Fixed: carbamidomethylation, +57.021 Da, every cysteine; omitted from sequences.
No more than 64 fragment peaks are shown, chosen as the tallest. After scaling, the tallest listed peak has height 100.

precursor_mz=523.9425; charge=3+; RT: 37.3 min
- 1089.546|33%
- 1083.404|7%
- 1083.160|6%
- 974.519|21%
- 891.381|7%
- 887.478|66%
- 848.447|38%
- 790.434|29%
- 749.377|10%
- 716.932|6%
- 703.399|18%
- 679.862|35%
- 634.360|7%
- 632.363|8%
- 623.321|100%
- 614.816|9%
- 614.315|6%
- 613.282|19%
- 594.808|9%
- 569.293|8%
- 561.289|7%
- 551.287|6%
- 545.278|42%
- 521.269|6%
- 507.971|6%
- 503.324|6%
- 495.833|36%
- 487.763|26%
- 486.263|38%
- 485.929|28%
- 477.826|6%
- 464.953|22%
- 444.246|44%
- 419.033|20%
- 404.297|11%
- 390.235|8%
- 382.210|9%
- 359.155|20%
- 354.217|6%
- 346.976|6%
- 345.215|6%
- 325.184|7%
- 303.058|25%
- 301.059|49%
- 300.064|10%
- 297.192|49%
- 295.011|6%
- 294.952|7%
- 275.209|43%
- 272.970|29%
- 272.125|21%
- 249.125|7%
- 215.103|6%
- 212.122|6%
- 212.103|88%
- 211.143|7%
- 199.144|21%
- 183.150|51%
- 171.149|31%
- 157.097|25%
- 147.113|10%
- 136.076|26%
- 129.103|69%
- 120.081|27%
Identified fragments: {"147.113": "y1 +K", "275.209": "y2 +K", "390.235": "y3 +D", "503.324": "y4 +L", "632.363": "y5 +E", "703.399": "y6 +A", "790.434": "y7 +S", "887.478": "y8 +P", "444.246": "y8++", "974.519": "y9 +S", "487.763": "y9++", "1089.546": "y10 +D", "545.278": "y10++", "594.808": "y11++ +V", "623.321": "y12++ +G", "679.862": "y13++ +L", "485.929": "y14+++ +P", "212.103": "b3 +GGP", "325.184": "b4 +L", "382.210": "b5 +G", "129.103": "y1-H2O", "614.315": "y12-H2O++", "297.192": "a4", "354.217": "a5", "157.097": "internal-GV", "183.150": "internal-PL-CO", "211.143": "internal-PL", "215.103": "internal-VD", "272.125": "internal-GVD", "359.155": "internal-GVDS", "569.293": "internal-PLGVDS", "613.282": "internal-PSAELD", "486.263": "y14+++ iso1", "614.816": "y12-H2O++ iso1"}
Proposed peptide: GGPLGVDSPSAELDKK
Probability: 99%
Modifications: none | Theoretical neutral mass: 1568.8046 Da | Precursor error: +0.7 ppm | Source protein: Polyhomeotic-like protein 1 (PHC1, P78364) | Position in protein: 779-794 | Protein's organism: Homo sapiens | Order taken from the database: none

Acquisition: The sample was sourced from Homo sapiens. Fragmentation mode: HCD.